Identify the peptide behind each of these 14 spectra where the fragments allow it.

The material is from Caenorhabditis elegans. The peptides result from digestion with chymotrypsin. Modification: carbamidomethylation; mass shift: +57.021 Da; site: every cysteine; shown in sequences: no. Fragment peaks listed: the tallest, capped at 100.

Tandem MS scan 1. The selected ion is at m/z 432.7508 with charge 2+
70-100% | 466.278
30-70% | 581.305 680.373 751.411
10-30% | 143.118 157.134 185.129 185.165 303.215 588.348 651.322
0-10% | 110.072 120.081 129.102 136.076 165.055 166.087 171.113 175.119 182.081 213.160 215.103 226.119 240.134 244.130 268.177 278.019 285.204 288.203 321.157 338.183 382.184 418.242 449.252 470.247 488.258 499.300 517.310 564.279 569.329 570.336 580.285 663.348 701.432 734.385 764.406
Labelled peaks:
466.278 → y3+
751.411 → y6+
581.305 → y4+
680.373 → y5+
157.134 → a2+
185.129 → b2+
143.118 → internal AV-CO
338.183 → y2+
285.204 → internal KR
449.252 → y3-NH3+
171.113 → internal AV
564.279 → y4-NH3+
244.130 → internal DK
136.076 → imm. Y
321.157 → y2-NH3+
182.081 → y1+
663.348 → y5-NH3+
734.385 → y6-NH3+
499.300 → internal VDKR
215.103 → internal VD
ID: IAVDKRY
Chance of being right: 0.99
Lower-ranked matches: none found
Chemical formula: C39H65N11O11; Monoisotopic mass: 863.4865 Da; Bond coverage: 6 of 6; Neutral mass: 863.487 Da; Cleavage: one end was not made by the enzyme

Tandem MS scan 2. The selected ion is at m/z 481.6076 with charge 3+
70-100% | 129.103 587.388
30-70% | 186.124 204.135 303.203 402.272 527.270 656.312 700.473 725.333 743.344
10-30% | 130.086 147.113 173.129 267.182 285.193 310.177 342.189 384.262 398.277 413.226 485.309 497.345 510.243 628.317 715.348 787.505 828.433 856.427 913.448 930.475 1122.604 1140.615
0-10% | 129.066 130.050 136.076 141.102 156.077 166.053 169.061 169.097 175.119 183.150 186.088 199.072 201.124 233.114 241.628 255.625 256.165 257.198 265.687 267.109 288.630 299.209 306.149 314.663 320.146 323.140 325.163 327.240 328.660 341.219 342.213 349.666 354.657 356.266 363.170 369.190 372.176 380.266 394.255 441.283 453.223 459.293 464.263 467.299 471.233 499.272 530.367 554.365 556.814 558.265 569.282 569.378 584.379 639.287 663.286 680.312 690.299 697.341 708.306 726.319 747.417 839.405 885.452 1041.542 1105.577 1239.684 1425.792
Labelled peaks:
129.103 → y1-H2O+
587.388 → y6+
743.344 → b7+
656.312 → b6+
186.124 → y2-H2O+
303.203 → y3+
204.135 → y2+
527.270 → b5+
725.333 → b7-H2O+
402.272 → y4+
700.473 → y7+
913.448 → b9+
628.317 → a6+
1140.615 → b11+
856.427 → b8+
384.262 → y4-H2O+
828.433 → a8+
147.113 → y1+
285.193 → y3-H2O+
715.348 → a7+
398.277 → internal LGKV
1122.604 → b11-H2O+
787.505 → y8+
130.086 → y1-NH3+
342.189 → b3+
173.129 → internal SL-CO
510.243 → b5-NH3+
413.226 → b4+
186.088 → b2+
726.319 → b7-NH3+
201.124 → internal SL
394.255 → y8++
639.287 → b6-NH3+
299.209 → internal LGK
530.367 → y5+
1041.542 → b10+
169.061 → b2-NH3+
499.272 → a5+
320.146 → b6-NH3++
328.660 → b6++
471.233 → internal RANE
885.452 → a9+
255.625 → b5-NH3++
372.176 → b7++
325.163 → b3-NH3+
363.170 → b7-H2O++
839.405 → b8-NH3+
256.165 → internal VVG
1239.684 → b12+
327.240 → internal KVV
265.687 → y5++
ID: GQRANESLGKVVGK
Chance of being right: 0.99
Lower-ranked matches: none found
Chemical formula: C60H107N21O20; Monoisotopic mass: 1441.8001 Da; Bond coverage: 12 of 13; Neutral mass: 1441.801 Da; Cleavage: one end was not made by the enzyme

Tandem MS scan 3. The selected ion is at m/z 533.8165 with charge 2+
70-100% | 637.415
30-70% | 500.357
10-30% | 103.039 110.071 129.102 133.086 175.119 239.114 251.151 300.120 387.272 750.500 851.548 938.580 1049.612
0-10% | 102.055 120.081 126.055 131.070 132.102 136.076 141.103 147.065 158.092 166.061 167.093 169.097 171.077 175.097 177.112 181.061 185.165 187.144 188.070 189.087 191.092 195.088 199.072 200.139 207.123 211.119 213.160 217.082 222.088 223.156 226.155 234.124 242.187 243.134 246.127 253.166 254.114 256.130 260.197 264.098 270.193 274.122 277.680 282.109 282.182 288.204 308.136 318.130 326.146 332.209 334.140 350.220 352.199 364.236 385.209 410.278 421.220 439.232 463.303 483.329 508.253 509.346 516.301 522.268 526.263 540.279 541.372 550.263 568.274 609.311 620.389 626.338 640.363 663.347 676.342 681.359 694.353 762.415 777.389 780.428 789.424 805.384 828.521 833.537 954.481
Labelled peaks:
239.114 → b2+
110.071 → imm. H
260.197 → y2+
508.253 → b5-H2O+
541.372 → y5+
694.353 → b7+
526.263 → b5+
828.521 → y8+
326.146 → b3+
676.342 → b7-H2O+
242.187 → y2-H2O+
308.136 → b3-H2O+
439.232 → b4+
421.220 → b4-H2O+
789.424 → b8-H2O+
211.119 → a2+
132.102 → y1+
ID: THSLSPALKL
Chance of being right: 0.90
Lower-ranked matches: none found
Chemical formula: C48H83N13O14; Monoisotopic mass: 1065.6182 Da; Bond coverage: 7 of 9; Neutral mass: 1065.618 Da; Cleavage: one end was not made by the enzyme

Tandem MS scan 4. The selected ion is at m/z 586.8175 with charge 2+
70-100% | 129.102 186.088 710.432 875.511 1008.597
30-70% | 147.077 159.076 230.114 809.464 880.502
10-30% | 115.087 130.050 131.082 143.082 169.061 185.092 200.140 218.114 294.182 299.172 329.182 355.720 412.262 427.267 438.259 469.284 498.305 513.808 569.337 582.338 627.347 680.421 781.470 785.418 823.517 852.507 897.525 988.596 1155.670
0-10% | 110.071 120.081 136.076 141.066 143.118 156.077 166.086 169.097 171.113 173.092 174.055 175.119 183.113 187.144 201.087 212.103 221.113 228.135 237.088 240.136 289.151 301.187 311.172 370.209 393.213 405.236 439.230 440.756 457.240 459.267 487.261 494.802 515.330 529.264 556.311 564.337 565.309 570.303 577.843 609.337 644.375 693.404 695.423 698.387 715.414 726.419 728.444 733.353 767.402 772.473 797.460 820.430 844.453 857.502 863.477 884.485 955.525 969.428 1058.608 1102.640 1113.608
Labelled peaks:
159.076 → b2+
147.077 → y1+
230.114 → b3+
218.114 → y2+
130.050 → y1-NH3+
131.082 → a2+
785.418 → b8+
329.182 → b4+
427.267 → internal AKQV
299.172 → internal QVA
627.347 → y6-NH3+
301.187 → a4+
844.453 → y8+
141.066 → b2-H2O+
201.087 → y2-NH3+
529.264 → b6+
955.525 → b10+
644.375 → y6+
370.209 → y4-H2O+
715.414 → y7+
698.387 → y7-NH3+
884.485 → b9+
212.103 → b3-H2O+
311.172 → b4-H2O+
289.151 → y3+
767.402 → b8-H2O+
393.213 → b8++
457.240 → internal EAKQ
ID: SAAVEAKQVAAQ
Chance of being right: 0.99
Lower-ranked matches: none found
Chemical formula: C49H85N15O18; Monoisotopic mass: 1171.6197 Da; Bond coverage: 9 of 11; Neutral mass: 1171.620 Da; Cleavage: one end was not made by the enzyme

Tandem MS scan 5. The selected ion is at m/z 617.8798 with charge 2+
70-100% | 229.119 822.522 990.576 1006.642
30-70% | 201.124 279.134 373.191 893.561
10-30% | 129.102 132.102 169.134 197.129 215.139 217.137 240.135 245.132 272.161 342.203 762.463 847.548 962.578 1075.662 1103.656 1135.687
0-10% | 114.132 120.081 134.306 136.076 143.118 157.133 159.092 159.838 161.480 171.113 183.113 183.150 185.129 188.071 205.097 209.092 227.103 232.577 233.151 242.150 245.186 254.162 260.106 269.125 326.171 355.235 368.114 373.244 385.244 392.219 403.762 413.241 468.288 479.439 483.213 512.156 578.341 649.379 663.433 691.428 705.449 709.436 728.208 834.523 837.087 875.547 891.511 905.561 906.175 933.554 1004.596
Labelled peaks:
822.522 → y8+
229.119 → b2+
1006.642 → y10+
990.576 → b10+
893.561 → y9+
201.124 → a2+
342.203 → b3+
132.102 → y1+
1075.662 → a11+
169.134 → internal PV-CO
962.578 → a10+
197.129 → internal PV
1103.656 → b11+
1135.687 → y11+
355.235 → y4-H2O+
578.341 → internal PRPVAG
905.561 → a9+
245.186 → y2+
143.118 → internal VA-CO
242.150 → internal AGL
254.162 → internal PR
171.113 → internal VA
385.244 → a4+
933.554 → b9+
157.133 → internal IA-CO
185.129 → internal IA
373.244 → y4+
413.241 → b4+
ID: VEIAPRPVAGLL
Chance of being right: 0.99
Lower-ranked matches: none found
Chemical formula: C57H99N15O15; Monoisotopic mass: 1233.7445 Da; Bond coverage: 8 of 11; Neutral mass: 1233.745 Da; Cleavage: one end was not made by the enzyme

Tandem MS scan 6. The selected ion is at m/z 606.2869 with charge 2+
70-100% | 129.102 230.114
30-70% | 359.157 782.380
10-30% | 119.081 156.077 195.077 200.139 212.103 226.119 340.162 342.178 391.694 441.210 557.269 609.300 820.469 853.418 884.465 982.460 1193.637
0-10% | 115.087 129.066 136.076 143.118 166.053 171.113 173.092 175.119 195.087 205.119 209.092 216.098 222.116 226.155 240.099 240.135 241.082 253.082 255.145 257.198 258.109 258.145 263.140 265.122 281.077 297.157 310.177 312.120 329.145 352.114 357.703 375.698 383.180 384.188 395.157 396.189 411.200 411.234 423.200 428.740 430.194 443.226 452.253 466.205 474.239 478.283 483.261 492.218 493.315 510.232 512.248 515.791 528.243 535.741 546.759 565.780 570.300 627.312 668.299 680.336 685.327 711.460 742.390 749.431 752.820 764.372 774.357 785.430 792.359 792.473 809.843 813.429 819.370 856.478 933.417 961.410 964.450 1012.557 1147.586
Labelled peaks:
230.114 → b2+
782.380 → y7+
359.157 → b3+
156.077 → y1+
853.418 → y8+
340.162 → internal PQN
982.460 → y9+
391.694 → y7++
557.269 → y5+
441.210 → internal PQNT
212.103 → b2-H2O+
342.178 → y3+
443.226 → y4+
964.450 → y9-H2O+
528.243 → internal PQNTS
627.312 → internal PQNTSV
255.145 → y2+
430.194 → b4+
764.372 → y7-H2O+
329.145 → internal QEA
685.327 → y6+
668.299 → y6-NH3+
411.200 → internal APQN
546.759 → y10-H2O++
297.157 → internal APQ
383.180 → y7-NH3++
ID: TQEAPQNTSVH
Chance of being right: 0.99
Lower-ranked matches: none found
Chemical formula: C49H78N16O20; Monoisotopic mass: 1210.5578 Da; Bond coverage: 9 of 10; Neutral mass: 1210.559 Da; Cleavage: one end was not made by the enzyme

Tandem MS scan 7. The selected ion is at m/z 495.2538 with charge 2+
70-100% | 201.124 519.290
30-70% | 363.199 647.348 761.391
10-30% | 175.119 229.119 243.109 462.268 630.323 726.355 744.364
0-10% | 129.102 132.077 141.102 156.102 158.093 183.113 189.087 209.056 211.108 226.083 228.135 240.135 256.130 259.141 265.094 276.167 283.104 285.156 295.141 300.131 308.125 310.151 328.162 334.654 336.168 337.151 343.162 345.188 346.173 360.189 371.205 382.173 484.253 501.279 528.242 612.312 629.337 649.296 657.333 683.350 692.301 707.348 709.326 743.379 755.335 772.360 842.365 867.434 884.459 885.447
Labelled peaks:
201.124 → a2+
519.290 → y5+
761.391 → y7+
363.199 → y3+
647.348 → y6+
744.364 → y7-NH3+
229.119 → b2+
630.323 → y6-NH3+
462.268 → y4+
243.109 → internal NQ
175.119 → y1+
629.337 → y6-H2O+
346.173 → y3-NH3+
276.167 → y2+
343.162 → b3+
300.131 → internal NQG
259.141 → y2-NH3+
158.093 → y1-NH3+
228.135 → internal LN
211.108 → b2-H2O+
189.087 → internal ST
501.279 → y5-H2O+
743.379 → y7-H2O+
528.242 → b5+
285.156 → internal QGV
345.188 → y3-H2O+
ID: DLNQGVSTR
Chance of being right: 0.99
Lower-ranked matches: none found
Chemical formula: C39H68N14O16; Monoisotopic mass: 988.4938 Da; Bond coverage: 7 of 8; Neutral mass: 988.493 Da; Cleavage: one end was not made by the enzyme

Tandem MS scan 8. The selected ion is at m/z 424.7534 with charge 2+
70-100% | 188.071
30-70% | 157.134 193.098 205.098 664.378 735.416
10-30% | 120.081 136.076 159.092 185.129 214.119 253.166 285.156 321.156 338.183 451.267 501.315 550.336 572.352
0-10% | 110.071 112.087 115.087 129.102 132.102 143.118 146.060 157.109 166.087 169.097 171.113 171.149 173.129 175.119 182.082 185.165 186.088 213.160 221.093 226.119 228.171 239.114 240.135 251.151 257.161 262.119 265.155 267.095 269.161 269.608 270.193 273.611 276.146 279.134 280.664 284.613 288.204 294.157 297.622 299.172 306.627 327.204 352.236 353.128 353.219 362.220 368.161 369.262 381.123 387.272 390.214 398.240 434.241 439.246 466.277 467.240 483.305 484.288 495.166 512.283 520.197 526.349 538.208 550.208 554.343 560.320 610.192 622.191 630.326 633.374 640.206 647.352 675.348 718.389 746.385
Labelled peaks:
664.378 → y5+
735.416 → y6+
157.134 → a2+
136.076 → imm. Y
451.267 → y3+
185.129 → b2+
550.336 → y4+
338.183 → y2+
321.156 → y2-NH3+
285.156 → internal ANV
647.352 → y5-NH3+
718.389 → y6-NH3+
434.241 → y3-NH3+
299.172 → b3+
483.305 → internal NVIR
327.204 → internal NVI
182.082 → y1+
112.087 → imm. R-NH3
398.240 → b4+
369.262 → internal VIR
ID: LANVIRY
Chance of being right: 0.50
Lower-ranked matches: LANVLRY, 0.50
Mass alone cannot separate the I and L versions.
Neutral mass: 847.492 Da

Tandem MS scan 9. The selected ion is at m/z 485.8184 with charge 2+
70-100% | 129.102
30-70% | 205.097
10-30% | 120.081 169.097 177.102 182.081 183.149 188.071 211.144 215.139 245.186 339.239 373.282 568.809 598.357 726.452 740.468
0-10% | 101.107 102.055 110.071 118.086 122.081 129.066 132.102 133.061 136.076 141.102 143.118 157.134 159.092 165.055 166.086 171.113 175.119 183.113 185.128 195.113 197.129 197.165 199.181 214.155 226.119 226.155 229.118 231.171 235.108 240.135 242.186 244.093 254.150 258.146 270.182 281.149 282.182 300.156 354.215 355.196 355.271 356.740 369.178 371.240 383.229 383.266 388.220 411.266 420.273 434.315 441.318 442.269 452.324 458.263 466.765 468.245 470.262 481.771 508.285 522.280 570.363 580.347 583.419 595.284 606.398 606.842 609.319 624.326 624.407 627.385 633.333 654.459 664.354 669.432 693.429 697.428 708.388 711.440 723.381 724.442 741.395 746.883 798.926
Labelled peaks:
598.357 → b6+
245.186 → y2+
726.452 → b7+
373.282 → y3+
570.363 → a6+
583.419 → y5+
388.220 → b4+
132.102 → y1+
411.266 → b8-H2O++
580.347 → b6-H2O+
420.273 → b8++
300.156 → b3-NH3+
101.107 → a1+
468.245 → b5-NH3+
654.459 → y6+
355.271 → y3-H2O+
ID: KSTAPIKLL
Chance of being right: 0.85
Lower-ranked matches: none found
Chemical formula: C45H83N11O12; Monoisotopic mass: 969.6223 Da; Bond coverage: 5 of 8; Neutral mass: 969.622 Da; Cleavage: one end was not made by the enzyme

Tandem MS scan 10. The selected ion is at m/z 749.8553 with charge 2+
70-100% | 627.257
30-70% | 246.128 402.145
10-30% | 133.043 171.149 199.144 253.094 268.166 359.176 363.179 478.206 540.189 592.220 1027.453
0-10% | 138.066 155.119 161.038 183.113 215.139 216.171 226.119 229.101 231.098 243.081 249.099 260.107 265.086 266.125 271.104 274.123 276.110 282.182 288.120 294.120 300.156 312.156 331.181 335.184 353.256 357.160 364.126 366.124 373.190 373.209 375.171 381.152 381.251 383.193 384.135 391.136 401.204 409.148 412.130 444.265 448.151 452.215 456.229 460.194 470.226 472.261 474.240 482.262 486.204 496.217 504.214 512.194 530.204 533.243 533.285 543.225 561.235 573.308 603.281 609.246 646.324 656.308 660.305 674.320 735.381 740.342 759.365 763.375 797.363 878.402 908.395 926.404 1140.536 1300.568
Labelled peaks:
627.257 → y5+
402.145 → y3+
246.128 → internal CI-CO
359.176 → b3+
171.149 → a2+
478.206 → internal PQHD
133.043 → imm. C(cam)
268.166 → internal GIP
363.179 → internal PQH
253.094 → internal HD
1027.453 → y9+
199.144 → b2+
274.123 → internal CI
609.246 → y5-H2O+
226.119 → internal PQ
357.160 → internal CIT-H2O
375.171 → internal CIT
797.363 → y7+
260.107 → internal VC
288.120 → internal TEG
530.204 → y4+
926.404 → y8+
1140.536 → y10+
512.194 → y4-H2O+
740.342 → y6+
1300.568 → y11+
401.204 → internal ITEG
331.181 → a3+
908.395 → y8-H2O+
384.135 → y3-H2O+
231.098 → internal TE
215.139 → internal IT
504.214 → internal CITE
472.261 → b4+
266.125 → internal QH
381.152 → internal QHD
759.365 → b7+
373.190 → internal VCI
300.156 → internal EGI
265.086 → y2+
444.265 → a4+
474.240 → internal VCIT
573.308 → b5+
ID: VVCITEGIPQHDM
Chance of being right: 0.99
Lower-ranked matches: none found
Chemical formula: C63H103N17O21S2; Monoisotopic mass: 1497.6956 Da; Bond coverage: 10 of 12; Neutral mass: 1497.696 Da; Cleavage: one end was not made by the enzyme

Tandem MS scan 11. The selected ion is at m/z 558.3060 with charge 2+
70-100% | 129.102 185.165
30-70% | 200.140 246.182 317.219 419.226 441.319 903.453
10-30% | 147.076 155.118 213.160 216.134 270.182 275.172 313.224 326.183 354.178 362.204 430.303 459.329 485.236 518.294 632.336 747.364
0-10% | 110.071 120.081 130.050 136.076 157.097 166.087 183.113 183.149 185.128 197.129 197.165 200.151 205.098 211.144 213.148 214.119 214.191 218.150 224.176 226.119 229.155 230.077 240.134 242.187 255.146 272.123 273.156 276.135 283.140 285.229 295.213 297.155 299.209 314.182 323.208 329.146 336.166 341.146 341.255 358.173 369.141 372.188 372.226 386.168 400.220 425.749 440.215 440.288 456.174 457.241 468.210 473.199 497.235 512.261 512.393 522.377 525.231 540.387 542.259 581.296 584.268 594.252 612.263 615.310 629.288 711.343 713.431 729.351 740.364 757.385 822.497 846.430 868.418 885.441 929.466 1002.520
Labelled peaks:
185.165 → a2+
903.453 → y9+
419.226 → y4+
213.160 → b2+
747.364 → y7+
270.182 → b3+
275.172 → y2+
147.076 → y1+
632.336 → y6+
362.204 → y3+
518.294 → y5+
242.187 → a3+
1002.520 → y10+
386.168 → internal GVDN
273.156 → internal GSK
255.146 → internal GSK-H2O
329.146 → internal VDN
885.441 → y9-H2O+
130.050 → y1-NH3+
846.430 → y8+
372.226 → internal VGSK
358.173 → internal NVGS
272.123 → internal GVD
729.351 → y7-H2O+
615.310 → y6-NH3+
581.296 → b6-NH3+
ID: LVGVDNVGSKQ
Chance of being right: 0.99
Lower-ranked matches: none found
Chemical formula: C47H82N14O17; Monoisotopic mass: 1114.5982 Da; Bond coverage: 10 of 10; Neutral mass: 1114.597 Da; Cleavage: one end was not made by the enzyme

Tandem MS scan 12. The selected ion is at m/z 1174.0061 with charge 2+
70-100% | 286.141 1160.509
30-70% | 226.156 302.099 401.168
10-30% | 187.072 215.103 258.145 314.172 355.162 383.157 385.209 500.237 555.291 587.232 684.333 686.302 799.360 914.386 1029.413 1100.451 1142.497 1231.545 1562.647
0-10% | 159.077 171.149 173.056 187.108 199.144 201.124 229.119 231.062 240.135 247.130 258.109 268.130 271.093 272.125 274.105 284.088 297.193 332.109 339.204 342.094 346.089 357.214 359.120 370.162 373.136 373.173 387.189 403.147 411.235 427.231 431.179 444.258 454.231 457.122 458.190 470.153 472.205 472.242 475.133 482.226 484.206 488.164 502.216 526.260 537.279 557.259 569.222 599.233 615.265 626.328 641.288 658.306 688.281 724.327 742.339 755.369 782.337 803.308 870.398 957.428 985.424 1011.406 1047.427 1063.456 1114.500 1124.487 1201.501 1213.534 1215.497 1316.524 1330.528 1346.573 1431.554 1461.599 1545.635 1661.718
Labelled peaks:
286.141 → b3+
1160.509 → y10+
302.099 → internal DGE
401.168 → internal VDGE
187.072 → b2+
1231.545 → y11+
686.302 → b7+
258.145 → a3+
1142.497 → y10-H2O+
684.333 → internal PKNSQE
555.291 → internal PKNSQ
500.237 → b5+
1562.647 → y14+
385.209 → b4+
314.172 → internal DVV
357.214 → a4+
488.164 → internal QEDD
1063.456 → y9+
373.136 → internal QED
332.109 → internal TDD
1346.573 → y12+
427.231 → internal PKNS
272.125 → internal VDG
1461.599 → y13+
403.147 → internal TDDA
346.089 → internal DDD
482.226 → b5-H2O+
1545.635 → y14-NH3+
1661.718 → y15+
658.306 → a7+
159.077 → a2+
803.308 → y7-H2O+
229.119 → y2-H2O+
557.259 → b6+
1213.534 → y11-H2O+
284.088 → internal DGE-H2O
247.130 → y2+
475.133 → internal EDDD
297.193 → internal APK
387.189 → internal GEVT
411.235 → internal APKN
268.130 → b3-H2O+
472.242 → a5+
431.179 → internal VTDD
ID: ADVVDGEVTDDAPKNSQEDDDL
Chance of being right: 0.99
Lower-ranked matches: none found
Chemical formula: C94H147N25O45; Monoisotopic mass: 2345.9983 Da; Bond coverage: 13 of 21; Neutral mass: 2345.998 Da; Cleavage: one end was not made by the enzyme

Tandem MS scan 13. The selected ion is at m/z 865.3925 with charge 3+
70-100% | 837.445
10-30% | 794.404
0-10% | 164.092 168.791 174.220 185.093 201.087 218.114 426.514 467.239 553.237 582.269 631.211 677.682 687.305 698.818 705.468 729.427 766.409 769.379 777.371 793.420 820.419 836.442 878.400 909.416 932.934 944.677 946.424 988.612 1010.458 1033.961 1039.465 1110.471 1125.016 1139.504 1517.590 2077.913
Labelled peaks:
2077.913 → b18+
1139.504 → b9+
582.269 → b4+
909.416 → b7+
218.114 → y2+
1039.465 → b18++
201.087 → y2-NH3+
946.424 → b16++
1010.458 → b8+
467.239 → b3+
698.818 → b11++
ID: FYRDPTETEKEETGAHADVAEAQ
Chance of being right: 0.90
Lower-ranked matches: none found
Chemical formula: C110H164N30O43; Monoisotopic mass: 2593.1569 Da; Bond coverage: 9 of 22; Neutral mass: 2593.156 Da; Cleavage: one end was not made by the enzyme

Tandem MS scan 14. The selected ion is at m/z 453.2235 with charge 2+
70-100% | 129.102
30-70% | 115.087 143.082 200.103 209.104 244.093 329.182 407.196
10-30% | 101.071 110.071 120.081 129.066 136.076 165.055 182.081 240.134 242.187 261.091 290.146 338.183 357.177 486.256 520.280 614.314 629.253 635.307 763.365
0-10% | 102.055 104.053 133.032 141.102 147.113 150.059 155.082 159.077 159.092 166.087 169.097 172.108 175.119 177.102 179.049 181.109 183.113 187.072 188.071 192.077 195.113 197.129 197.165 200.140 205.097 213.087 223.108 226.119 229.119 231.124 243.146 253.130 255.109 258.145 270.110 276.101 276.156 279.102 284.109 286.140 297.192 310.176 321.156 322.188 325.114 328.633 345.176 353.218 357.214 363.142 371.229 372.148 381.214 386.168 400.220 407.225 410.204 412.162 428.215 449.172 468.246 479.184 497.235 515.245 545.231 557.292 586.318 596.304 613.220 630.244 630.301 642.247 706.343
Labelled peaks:
115.087 → a2+
143.082 → b2+
244.093 → internal GAD
407.196 → y3+
200.103 → b3+
357.177 → internal GADI
261.091 → y2-H2O+
520.280 → y4+
763.365 → y7+
635.307 → y5+
486.256 → internal DIKE
150.059 → y1+
371.229 → internal IKE
357.214 → internal DIK
386.168 → b5+
102.055 → imm. E
279.102 → y2+
172.108 → a3+
706.343 → y6+
353.218 → internal IKE-H2O
253.130 → b4-H2O+
104.053 → imm. M
ID: AAGADIKEM
Chance of being right: 0.99
Lower-ranked matches: none found
Chemical formula: C37H64N10O14S; Monoisotopic mass: 904.4324 Da; Bond coverage: 7 of 8; Neutral mass: 904.432 Da; Cleavage: one end was not made by the enzyme